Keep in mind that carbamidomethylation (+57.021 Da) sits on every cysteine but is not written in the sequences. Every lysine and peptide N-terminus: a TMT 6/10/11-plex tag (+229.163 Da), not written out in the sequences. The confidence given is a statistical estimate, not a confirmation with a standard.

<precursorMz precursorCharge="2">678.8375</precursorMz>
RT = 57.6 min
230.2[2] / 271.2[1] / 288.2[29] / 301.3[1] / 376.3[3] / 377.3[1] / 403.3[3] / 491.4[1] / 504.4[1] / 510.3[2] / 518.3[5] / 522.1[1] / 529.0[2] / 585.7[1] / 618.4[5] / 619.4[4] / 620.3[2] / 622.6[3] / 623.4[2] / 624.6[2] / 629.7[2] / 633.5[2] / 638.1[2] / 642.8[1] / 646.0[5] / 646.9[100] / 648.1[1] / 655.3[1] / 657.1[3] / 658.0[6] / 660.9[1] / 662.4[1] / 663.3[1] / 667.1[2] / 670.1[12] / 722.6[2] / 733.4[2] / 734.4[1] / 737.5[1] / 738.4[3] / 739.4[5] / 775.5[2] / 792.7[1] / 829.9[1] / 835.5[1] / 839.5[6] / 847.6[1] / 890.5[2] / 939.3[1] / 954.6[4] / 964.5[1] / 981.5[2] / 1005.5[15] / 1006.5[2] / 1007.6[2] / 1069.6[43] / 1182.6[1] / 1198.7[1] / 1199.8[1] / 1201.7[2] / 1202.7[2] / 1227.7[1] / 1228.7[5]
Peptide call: VM[Oxidation]TFDDDIR (95%)
Theoretical neutral mass: 1355.6594 Da
Error: +0.8 ppm
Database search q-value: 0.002
Neutral mass: 1355.660 Da
Residues whose order the peaks leave open: V1-D5, I8-R9
Annotation:
mz,ion
288.2,y2
403.3,y3
518.3,y4
670.1,precursor-H2O(2+)
839.5,b5
954.6,b6
1069.6,b7

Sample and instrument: The material is from Homo sapiens. Sample conditions: run type: fraction series; strain: Jurkat; material: cells; health: T-cell acute lymphoblastic leukemia cell line; time: 4 hours; tmt channels: vehicle (DMSO) x3, ALV1 1 µM, ALV2 1 µM; fraction: 17. Proteins were digested with trypsin. Acquired on Orbitrap Fusion Lumos with CID. The fragment scans are low resolution (about ±0.5 m/z).